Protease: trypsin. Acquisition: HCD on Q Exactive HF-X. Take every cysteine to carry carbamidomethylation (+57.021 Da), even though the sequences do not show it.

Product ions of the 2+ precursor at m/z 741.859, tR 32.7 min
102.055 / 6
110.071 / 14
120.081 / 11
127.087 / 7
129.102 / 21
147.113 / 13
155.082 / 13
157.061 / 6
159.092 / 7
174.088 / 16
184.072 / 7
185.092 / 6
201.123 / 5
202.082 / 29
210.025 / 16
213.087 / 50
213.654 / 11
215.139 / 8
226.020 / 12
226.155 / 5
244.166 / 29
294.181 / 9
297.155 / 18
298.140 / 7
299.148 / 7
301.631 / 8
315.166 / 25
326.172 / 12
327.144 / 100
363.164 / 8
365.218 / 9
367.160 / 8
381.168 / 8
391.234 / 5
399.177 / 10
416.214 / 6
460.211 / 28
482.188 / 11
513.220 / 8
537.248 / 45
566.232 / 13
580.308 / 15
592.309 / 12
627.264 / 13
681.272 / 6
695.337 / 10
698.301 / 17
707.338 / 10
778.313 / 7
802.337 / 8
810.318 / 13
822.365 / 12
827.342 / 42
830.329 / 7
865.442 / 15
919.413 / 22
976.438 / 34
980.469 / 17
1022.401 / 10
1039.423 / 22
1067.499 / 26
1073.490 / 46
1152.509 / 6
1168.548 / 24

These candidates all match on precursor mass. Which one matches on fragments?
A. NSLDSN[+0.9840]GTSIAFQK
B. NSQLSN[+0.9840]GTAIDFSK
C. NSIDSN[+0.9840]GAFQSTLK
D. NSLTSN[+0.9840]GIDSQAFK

Option D. b and y ion matches: 4 for A, 2 for B, 4 for C and 12 for D.

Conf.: near certain, 99%
What each peak is:
mz,ion
147.113,y1
294.181,y2
365.218,y3
580.308,y5
695.337,y6
865.442,y8
980.469,y9
1067.499,y10
1168.548,y11
202.082,b2
315.166,b3
416.214,b4
129.102,y1-18
184.072,b2-18
297.155,b3-18
298.140,b3-17
174.088,a2
120.081,immonium F